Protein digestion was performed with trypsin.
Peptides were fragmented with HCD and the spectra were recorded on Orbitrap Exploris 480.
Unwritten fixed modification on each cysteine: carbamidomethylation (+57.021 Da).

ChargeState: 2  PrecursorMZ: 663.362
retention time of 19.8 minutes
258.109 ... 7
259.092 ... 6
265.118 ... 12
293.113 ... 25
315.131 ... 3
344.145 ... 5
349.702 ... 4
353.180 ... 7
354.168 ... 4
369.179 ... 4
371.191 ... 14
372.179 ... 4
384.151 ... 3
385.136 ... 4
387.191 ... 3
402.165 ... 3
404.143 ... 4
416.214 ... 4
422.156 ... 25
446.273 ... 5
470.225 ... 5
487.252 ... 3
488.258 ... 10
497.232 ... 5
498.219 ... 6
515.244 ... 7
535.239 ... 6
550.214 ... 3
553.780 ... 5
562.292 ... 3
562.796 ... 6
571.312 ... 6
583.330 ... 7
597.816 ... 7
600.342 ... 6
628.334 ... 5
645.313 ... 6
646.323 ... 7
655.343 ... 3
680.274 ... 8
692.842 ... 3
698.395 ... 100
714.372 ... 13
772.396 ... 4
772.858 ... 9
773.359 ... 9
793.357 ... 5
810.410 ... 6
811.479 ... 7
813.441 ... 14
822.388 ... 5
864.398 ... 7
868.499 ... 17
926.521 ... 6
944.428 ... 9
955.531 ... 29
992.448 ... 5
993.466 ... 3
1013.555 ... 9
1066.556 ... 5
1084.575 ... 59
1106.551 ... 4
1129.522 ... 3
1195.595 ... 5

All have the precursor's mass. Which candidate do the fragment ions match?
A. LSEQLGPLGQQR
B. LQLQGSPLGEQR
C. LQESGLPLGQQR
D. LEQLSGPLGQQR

C, that is, LQESGLPLGQQR. Matched fragment ions of the b and y series: 6 for A, 1 for B, 10 for C and 7 for D.

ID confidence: secure, 99%
Peak identities:
* 258.109 = internal QE
* 349.702 = y6^2
* 353.180 = b3-H2O
* 354.168 = b3-NH3
* 371.191 = b3
* 387.191 = internal ESGL
* 402.165 = internal QESG
* 487.252 = a5
* 488.258 = y4
* 497.232 = b5-H2O
* 498.219 = b5-NH3
* 515.244 = b5
* 597.816 = y11-H2O^2
* 628.334 = b6
* 698.395 = y6
* 811.479 = y7
* 868.499 = y8
* 955.531 = y9
* 1066.556 = y10-H2O
* 1084.575 = y10
Probable co-eluting peptide: VNEVCLAAHQALGCSGGSR (3+), giving y7 680.274, y8 793.357, y9 864.398, y11 1129.522